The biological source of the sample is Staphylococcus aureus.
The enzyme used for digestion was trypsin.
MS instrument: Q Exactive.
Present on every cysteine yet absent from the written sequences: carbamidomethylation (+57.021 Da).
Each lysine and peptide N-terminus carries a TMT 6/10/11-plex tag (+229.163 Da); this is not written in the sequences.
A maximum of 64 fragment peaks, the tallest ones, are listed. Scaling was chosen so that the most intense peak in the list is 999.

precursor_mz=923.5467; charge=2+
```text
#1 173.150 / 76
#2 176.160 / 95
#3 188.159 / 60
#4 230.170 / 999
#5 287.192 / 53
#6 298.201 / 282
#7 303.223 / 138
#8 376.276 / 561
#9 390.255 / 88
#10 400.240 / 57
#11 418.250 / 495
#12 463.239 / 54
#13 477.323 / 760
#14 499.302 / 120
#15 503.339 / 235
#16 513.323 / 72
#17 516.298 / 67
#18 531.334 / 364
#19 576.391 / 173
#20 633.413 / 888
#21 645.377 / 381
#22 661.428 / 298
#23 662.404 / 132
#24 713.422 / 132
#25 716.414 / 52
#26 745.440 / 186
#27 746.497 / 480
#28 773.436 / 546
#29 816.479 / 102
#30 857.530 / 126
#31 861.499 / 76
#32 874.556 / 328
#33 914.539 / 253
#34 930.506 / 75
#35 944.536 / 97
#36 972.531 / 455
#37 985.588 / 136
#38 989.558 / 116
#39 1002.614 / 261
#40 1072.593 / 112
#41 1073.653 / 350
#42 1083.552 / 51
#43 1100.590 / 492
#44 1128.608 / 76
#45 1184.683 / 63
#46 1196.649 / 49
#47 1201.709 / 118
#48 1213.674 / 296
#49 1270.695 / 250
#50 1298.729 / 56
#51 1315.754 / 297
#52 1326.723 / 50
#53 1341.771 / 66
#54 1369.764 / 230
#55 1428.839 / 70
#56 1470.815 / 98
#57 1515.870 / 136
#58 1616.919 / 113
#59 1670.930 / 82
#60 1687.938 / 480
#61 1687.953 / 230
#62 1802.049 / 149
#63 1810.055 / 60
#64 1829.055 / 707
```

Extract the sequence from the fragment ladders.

The precursor m/z of 923.5467 at charge 2+ translates to a neutral mass of 1845.079 Da.

The y ions, taken from the C-terminus, build up from water plus a proton (19.018):
y1 376.276: +357.258 = K(+229.16)
y2 477.323: +101.047 = T
y3 576.391: +99.068 = V
y4 633.413: +57.022 = G
y5 746.497: +113.084 = L/I
y6 874.556: +128.059 = Q
y7 1002.614: +128.058 = Q
y8 1073.653: +71.039 = A
y9 1201.709: +128.056 = Q
y10 1315.754: +114.045 = N
y11 1428.839: +113.085 = L/I
y12 1515.870: +87.031 = S
From the final y ion to the full peptide (MH+): 330.22 = T with the terminal +229.16

b-ion ladder, read starting at the N-terminus, from a single proton (1.007):
b2 418.250: +417.243 = perhaps G + M, or S + T, after taking off the terminal +229.16 (order unknown)
b3 531.334: +113.084 = L/I
b4 645.377: +114.043 = N
b5 773.436: +128.059 = Q
b7 972.531: +199.095 = perhaps A + Q (order unknown)
b8 1100.590: +128.059 = Q
b9 1213.674: +113.084 = L/I
b10 1270.695: +57.021 = G
b11 1369.764: +99.069 = V
b12 1470.815: +101.051 = T
Subtract the last b ion from the whole peptide (MH+, less water): 357.26 = K(+229.16)

The matched peptide reads TSINQAQQLGVTK and has a calculated mass of 1845.073 Da. Caveat: nothing in these steps tells L from I.

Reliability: 0.99
Annotated peaks:
ion	m/z
tag ion	230.17
a1	303.22
y1	376.28
a2	390.26
b2-H2O	400.24
b2	418.25
y2	477.32
a3	503.34
b3-H2O	513.32
b3	531.33
y3	576.39
y4	633.41
b4	645.38
a5	745.44
y5	746.50
b5	773.44
y6-NH3	857.53
y6	874.56
p-H2O^2	914.54
a7	944.54
b7	972.53
y7-NH3	985.59
y7	1002.61
a8	1072.59
y8	1073.65
b8	1100.59
y9-NH3	1184.68
b9-NH3	1196.65
y9	1201.71
b9	1213.67
b10	1270.70
y10-NH3	1298.73
y10	1315.75
a11	1341.77
b11	1369.76
y11	1428.84
b12	1470.82
y12	1515.87